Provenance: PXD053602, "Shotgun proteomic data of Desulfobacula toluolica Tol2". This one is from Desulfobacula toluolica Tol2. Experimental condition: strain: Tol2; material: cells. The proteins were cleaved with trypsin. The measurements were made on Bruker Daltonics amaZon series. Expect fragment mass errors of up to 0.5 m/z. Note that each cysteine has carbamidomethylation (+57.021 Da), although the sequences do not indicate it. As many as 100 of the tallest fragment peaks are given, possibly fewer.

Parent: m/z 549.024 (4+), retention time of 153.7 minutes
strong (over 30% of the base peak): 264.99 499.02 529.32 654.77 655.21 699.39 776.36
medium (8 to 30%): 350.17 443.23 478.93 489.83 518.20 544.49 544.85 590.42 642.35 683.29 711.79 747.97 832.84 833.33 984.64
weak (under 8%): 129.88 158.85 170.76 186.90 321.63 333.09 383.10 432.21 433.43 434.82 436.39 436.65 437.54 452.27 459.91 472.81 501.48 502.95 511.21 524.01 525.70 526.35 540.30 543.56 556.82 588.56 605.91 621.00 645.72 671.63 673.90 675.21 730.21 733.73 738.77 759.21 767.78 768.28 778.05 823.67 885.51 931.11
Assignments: y4 at 529.32 | y4 2+ at 264.99 | y5 +L at 642.35 | y5 2+ at 321.63 | y6 +G at 699.39 | y6 2+ at 350.17 | b8 2+ at 452.27 | b9 2+ +F at 525.70 | b10 2+ +E at 590.42 | b11 2+ +E at 654.77 | b12 2+ +W at 747.97 | b12 3+ at 499.02 | b13 2+ +G at 776.36 | b13 3+ at 518.20 | b14 2+ +L at 833.33 | b16 2+ +PV at 931.11 | b17 3+ +W at 683.29 | b12-H2O 2+ at 738.77 | y7 2+ or b8-H2O 2+ at 443.23 | precursor-H2O 4+ at 544.49
What it could be:
#1 HVDDSVHLFEEWGLPVWK, 99%
Elemental formula: C104H145N25O28 | Calculated mass: 2192.0691 Da | Share of listed intensity explained: 73% | Cleavages seen: 9 of 17 | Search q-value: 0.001 | Order not shown by the fragments: H1-L8, P15-V16